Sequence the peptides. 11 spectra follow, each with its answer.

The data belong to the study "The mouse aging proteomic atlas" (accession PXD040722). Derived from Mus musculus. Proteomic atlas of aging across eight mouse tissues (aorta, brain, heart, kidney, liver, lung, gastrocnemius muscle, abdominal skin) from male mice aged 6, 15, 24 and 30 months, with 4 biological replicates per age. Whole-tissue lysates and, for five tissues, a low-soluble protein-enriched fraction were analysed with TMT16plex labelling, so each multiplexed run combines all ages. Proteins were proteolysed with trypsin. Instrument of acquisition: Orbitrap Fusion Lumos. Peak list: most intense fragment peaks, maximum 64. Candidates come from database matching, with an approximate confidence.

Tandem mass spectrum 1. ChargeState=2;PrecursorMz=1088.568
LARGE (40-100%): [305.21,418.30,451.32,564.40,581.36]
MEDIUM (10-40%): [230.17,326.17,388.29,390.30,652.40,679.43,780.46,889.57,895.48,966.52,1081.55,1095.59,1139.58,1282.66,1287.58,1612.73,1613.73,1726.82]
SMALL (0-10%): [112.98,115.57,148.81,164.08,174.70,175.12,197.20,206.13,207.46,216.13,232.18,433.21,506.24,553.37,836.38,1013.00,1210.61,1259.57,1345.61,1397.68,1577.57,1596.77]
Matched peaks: b1 = 418.30, y2 = 564.40, y1 = 451.32, b2 = 581.36, tag ion = 305.21, b7 = 1081.55, y5 = 889.57, b3 = 652.40, y3 = 679.43, b5 = 895.48, a1 = 390.30, b9 = 1287.58, y7 = 1095.59, PID internal = 326.17, b6 = 966.52, b4 = 780.46, b12 = 1612.73, a2 = 553.37, a9 = 1259.57, y8 = 1210.61
Assignment: [+304.2071]-LYAQDADGC[+45.9877]PIDIK[+304.2071] - very likely
From protein: Filamin-C (Flnc, Q8VHX6); Neutral mass: 2175.121 Da

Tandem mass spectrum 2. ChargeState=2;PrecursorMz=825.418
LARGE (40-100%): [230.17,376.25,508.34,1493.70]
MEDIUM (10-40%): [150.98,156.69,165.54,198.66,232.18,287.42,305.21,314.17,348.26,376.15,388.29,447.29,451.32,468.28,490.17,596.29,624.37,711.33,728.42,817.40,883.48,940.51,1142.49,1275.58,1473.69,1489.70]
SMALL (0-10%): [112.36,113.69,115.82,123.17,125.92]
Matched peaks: y2 = 508.34, b1 = 376.25, b2 = 447.29, tag ion = 305.21, y5 = 883.48, y1 = 451.32, b8 = 1142.49, a1 = 348.26, PYD internal = 376.15, b3 = 596.29, y6 = 940.51
Assignment: [+304.2071]-AAC[+45.9877]NGPYDGK[+304.2071] - very likely
From protein: Glyoxalase domain-containing protein 4 (Glod4, Q9CPV4); Neutral mass: 1648.821 Da

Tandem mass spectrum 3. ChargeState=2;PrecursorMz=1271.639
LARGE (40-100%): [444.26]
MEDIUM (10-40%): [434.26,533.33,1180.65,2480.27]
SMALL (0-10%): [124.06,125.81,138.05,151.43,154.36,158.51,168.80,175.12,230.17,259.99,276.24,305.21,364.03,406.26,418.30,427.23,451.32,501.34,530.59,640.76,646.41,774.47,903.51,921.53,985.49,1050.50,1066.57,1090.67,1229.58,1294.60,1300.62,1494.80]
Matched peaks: y4 = 444.26, b1 = 434.26, b2 = 533.33, b4 = 774.47, b6 = 1066.57, y1 = 175.12, b5 = 903.51, b3 = 646.41, y9-CH4SO = 985.49, a1 = 406.26, y4-NH3 = 427.23, tag ion = 305.21
Assignment: (tmtpro)-EVLQEYIAGADTIM(ox)EDPATR - very likely
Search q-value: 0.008; From protein: B-TFIID TATA-box binding protein associated factor 1 (Btaf1, E9QAE3); Neutral mass: 2541.263 Da; Stretches of unproven order: I7-D16, P17-T19

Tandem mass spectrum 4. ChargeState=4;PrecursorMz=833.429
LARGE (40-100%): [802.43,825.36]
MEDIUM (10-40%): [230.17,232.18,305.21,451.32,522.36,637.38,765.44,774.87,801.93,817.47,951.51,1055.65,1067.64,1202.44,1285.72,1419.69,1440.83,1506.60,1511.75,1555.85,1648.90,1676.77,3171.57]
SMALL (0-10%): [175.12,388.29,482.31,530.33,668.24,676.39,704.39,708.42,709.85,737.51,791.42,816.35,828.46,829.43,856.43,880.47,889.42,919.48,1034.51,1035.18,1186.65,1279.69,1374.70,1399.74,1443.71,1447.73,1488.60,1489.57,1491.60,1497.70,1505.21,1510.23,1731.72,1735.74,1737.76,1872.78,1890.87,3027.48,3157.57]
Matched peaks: y2 = 522.36, y5 = 765.44, y1 = 451.32, tag ion = 305.21, y9 = 1440.83, b5 = 1067.64, y10 = 1555.85, b10 = 1676.77, y3 = 637.38, y7 = 951.51, b12 = 1890.87, DGK[+304.2071]A internal = 676.39, b8²⁺ = 709.85, y6 = 880.47, b1 = 737.51, y4 = 708.42
Assignment: [+304.2071]-K[+304.2071]GTGDC[+45.9877]SDEEVDGK[+304.2071]ADGADAK[+304.2071] - very likely
From protein: Myosin-9 (Myh9, Q8VDD5); Neutral mass: 3329.687 Da

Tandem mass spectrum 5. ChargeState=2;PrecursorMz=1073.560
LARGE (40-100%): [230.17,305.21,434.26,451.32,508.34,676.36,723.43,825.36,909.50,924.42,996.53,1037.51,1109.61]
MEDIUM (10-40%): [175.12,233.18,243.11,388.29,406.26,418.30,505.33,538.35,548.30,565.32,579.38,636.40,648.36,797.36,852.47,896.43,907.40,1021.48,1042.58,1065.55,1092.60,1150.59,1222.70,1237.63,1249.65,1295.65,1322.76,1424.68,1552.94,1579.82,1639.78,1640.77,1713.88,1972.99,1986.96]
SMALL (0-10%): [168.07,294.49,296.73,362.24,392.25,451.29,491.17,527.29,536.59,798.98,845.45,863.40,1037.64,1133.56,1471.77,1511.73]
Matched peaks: b6 = 1037.51, b4 = 825.36, b5 = 924.42, y2 = 508.34, y8 = 996.53, y9 = 1109.61, b1 = 434.26, tag ion = 305.21, b3 = 676.36, y1 = 451.32, y7 = 909.50, y5 = 723.43, y4 = 636.40, a1 = 406.26, b7 = 1150.59, a3 = 648.36, b2 = 548.30, y10 = 1222.70, a5 = 896.43, y3 = 579.38, a4 = 797.36, b8 = 1237.63, b5-NH3 = 907.40, NQ internal = 243.11, y6 = 852.47, b7-NH3 = 1133.56, NQC[+45.9877]V internal = 491.17
Assignment: [+304.2071]-ENQC[+45.9877]VIISGESGAGK[+304.2071] - very likely
Neutral mass: 2145.105 Da

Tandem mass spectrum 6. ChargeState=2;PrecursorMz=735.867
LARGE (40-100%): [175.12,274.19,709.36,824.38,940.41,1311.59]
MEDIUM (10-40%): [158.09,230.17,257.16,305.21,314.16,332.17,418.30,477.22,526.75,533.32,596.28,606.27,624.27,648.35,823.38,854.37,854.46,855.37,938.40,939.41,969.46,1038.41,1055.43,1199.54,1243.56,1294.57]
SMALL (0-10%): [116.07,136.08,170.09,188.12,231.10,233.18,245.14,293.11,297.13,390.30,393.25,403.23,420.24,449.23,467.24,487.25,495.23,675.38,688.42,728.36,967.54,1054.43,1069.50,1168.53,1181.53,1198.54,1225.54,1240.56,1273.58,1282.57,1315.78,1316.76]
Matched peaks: y2 = 274.19, y1 = 175.12, b3 = 648.35, b2 = 533.32, y7 = 823.38, y2-NH3 = 257.16, tag ion = 305.21, y1-NH3 = 158.09, b1 = 418.30, y8 = 938.40, b5 = 854.37, a1 = 390.30, y4-NH3 = 487.25, y3 = 403.23
Assignment: [+304.2071]-LDDC[+45.9877]GLTEVR - very likely
From protein: Ribonuclease inhibitor (Rnh1, Q91VI7); Neutral mass: 1469.719 Da

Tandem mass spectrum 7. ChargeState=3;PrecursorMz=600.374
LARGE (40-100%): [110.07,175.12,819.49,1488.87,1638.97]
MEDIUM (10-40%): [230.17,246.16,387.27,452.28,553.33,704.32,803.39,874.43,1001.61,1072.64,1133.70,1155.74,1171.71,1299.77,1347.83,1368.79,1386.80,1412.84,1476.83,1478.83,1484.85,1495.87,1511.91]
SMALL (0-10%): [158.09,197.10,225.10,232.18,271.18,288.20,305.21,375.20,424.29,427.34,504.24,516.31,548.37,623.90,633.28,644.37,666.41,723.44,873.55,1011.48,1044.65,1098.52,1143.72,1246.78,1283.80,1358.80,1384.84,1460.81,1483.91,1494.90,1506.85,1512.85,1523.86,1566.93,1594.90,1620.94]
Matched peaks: y1 = 175.12, b7 = 1412.84, y9 = 1347.83, b1 = 452.28, b5 = 1155.74, b8 = 1511.91, b2 = 553.33, y3 = 387.27, y7 = 1133.70, tag ion = 305.21, b6 = 1283.80, b3 = 666.41, y8²⁺ = 623.90, y1-NH3 = 158.09, a1 = 424.29, y8 = 1246.78, y5 = 644.37, y2 = 288.20, y2-NH3 = 271.18, b4 = 723.44, a7 = 1384.84, y4 = 516.31, a8 = 1483.91
Assignment: (tmtpro)-FTLGK(tmtpro)QEVIR - near certain
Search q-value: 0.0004; From protein: Peptidyl-prolyl cis-trans isomerase FKBP1A (Fkbp1a, P26883); Neutral mass: 1798.100 Da; Stretches of unproven order: none

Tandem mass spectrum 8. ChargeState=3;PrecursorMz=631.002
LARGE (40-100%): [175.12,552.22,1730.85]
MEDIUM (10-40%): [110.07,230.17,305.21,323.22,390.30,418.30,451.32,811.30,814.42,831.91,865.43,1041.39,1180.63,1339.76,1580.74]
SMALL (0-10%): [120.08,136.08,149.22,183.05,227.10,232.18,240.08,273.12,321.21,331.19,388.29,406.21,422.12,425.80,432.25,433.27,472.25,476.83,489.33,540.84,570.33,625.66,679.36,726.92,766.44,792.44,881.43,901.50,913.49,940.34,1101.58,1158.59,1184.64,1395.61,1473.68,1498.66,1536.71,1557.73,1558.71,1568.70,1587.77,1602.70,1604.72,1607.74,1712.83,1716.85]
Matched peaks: y1 = 175.12, y4 = 552.22, b7 = 1339.76, tag ion = 305.21, b1 = 418.30, y7 = 811.30, y9 = 1041.39, a1 = 390.30, b10 = 1716.85, b2²⁺ = 425.80, y10 = 1473.68, b4²⁺ = 540.84, b8²⁺ = 726.92, y8 = 940.34, y3-NH3 = 422.12, y2-NH3 = 273.12
Assignment: [+304.2071]-LK[+304.2071]TEGSDLC[+45.9877]DR - very likely
From protein: Dolichyl-diphosphooligosaccharide--protein glycosyltransferase subunit 1 (Rpn1, Q91YQ5); Neutral mass: 1889.984 Da

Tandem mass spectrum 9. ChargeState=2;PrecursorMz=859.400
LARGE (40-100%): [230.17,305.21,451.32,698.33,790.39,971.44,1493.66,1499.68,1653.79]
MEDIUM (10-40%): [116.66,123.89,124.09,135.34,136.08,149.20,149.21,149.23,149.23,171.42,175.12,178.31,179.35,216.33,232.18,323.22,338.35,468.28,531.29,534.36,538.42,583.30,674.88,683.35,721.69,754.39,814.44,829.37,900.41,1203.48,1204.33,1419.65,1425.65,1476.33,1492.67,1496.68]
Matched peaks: b3 = 698.33, tag ion = 305.21, b6 = 971.44, y1 = 451.32, y2-CH4SO = 534.36, b4 = 829.37, b8-CH4SO = 1203.48, b1 = 468.28, b5 = 900.41, b2 = 583.30, y3-CH4SO = 683.35, y4-CH4SO = 754.39, Y immonium = 136.08
Assignment: [+304.2071]-YDDMAAC[+45.9877]M[+15.9949]K[+304.2071] - very likely
Neutral mass: 1716.785 Da

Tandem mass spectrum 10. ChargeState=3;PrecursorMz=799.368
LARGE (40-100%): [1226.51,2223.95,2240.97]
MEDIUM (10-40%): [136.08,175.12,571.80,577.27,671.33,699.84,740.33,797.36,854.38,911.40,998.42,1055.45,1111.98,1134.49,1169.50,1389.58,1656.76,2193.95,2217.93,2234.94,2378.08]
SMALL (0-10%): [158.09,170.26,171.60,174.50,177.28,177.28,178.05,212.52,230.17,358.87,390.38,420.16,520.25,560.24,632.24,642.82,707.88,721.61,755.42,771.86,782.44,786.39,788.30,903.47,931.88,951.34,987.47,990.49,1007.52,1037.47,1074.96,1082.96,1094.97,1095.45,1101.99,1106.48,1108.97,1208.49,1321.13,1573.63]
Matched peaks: y16 = 1226.51, y7 = 577.27, Y immonium = 136.08, y1 = 175.12, y15 = 1169.50, b18 = 1656.76, y10 = 854.38, y11 = 911.40, y9 = 797.36, y17 = 1389.58, y13 = 1055.45, y12 = 998.42, b14²⁺ = 699.84, b13²⁺ = 671.33, y8 = 740.33, y7-NH3 = 560.24, b16²⁺ = 771.86, y6 = 520.25, y14-NH3 = 1095.45, b9-NH3 = 990.49, b9 = 1007.52, b12²⁺ = 642.82, b8-NH3 = 903.47, y20-NH3 = 1573.63, y1-NH3 = 158.09, y16-H2O = 1208.49
Assignment: (tmtpro)-GSRGGSGGSYGGGGSGGGYGGGSGSR - near certain
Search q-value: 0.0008; From protein: Keratin, type I cytoskeletal 9 (KRT9, P35527); Neutral mass: 2395.082 Da; Stretches of unproven order: G1-S9, G21-S25

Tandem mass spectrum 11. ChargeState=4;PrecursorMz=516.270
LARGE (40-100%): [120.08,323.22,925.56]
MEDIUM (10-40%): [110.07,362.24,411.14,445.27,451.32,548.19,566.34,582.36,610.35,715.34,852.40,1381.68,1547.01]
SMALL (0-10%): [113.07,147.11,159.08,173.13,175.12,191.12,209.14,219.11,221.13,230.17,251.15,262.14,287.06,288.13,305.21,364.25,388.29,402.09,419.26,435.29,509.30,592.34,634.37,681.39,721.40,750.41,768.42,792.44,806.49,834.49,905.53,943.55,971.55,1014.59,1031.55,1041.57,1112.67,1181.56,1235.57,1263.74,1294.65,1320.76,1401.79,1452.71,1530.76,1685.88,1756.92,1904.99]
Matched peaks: F immonium = 120.08, b3 = 610.35, H immonium = 110.07, y3 = 715.34, y4 = 852.40, b1 = 362.24, y9 = 1381.68, b2-H2O = 445.27, y1 = 451.32, a3 = 582.36, y2 = 566.34, a2 = 435.29, y10 = 1452.71, y7 = 1181.56, tag ion = 305.21, b4 = 681.39, HC[+45.9877] internal = 287.06, FA-CO internal = 191.12, AS internal = 159.08, HC[+45.9877]D internal = 402.09, LH internal = 251.15, b3-H2O = 592.34, FA internal = 219.11, y8 = 1294.65, b5 = 768.42, b5-H2O = 750.41
Assignment: [+304.2071]-GTFASLSELHC[+45.9877]DK[+304.2071] - very likely
Neutral mass: 2061.051 Da